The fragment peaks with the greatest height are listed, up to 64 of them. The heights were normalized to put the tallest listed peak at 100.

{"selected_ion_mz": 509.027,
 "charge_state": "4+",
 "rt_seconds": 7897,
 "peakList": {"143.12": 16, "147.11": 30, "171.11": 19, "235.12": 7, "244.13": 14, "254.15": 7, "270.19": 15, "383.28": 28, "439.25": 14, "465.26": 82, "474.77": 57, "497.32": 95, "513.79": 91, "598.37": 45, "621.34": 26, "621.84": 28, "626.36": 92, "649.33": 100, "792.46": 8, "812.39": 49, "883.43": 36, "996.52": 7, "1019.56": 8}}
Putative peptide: RIINEPTAAALAYGMDKAK (prob. 99%)
Explained intensity: 67%
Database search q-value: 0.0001
Protein's organism: Pseudomonas putida
Neutral mass: 2032.079 Da
Order not fixed by the main ion series: R1-I2, P6-A10, G14-A18
Marked peaks: [(147.11, "y1"), (649.33, "y6"), (812.39, "y7"), (883.43, "y8"), (996.52, "y9"), (270.19, "b2"), (383.28, "b3"), (497.32, "b4"), (626.36, "b5"), (439.25, "b8-18^2"), (474.77, "b9-18^2"), (1019.56, "b10-18"), (598.37, "a5"), (244.13, "DK internal")]

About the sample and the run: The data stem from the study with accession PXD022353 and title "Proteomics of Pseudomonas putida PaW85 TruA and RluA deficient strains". The sample originates from Pseudomonas putida KT2440. Sample details: strain: PaW85 (KT2440 isogenic); material: whole cells; genotype: truA deletion; medium: M9 glucose + casamino acids; time: mid-log phase. Protease used: trypsin. MS instrument: LTQ Orbitrap XL.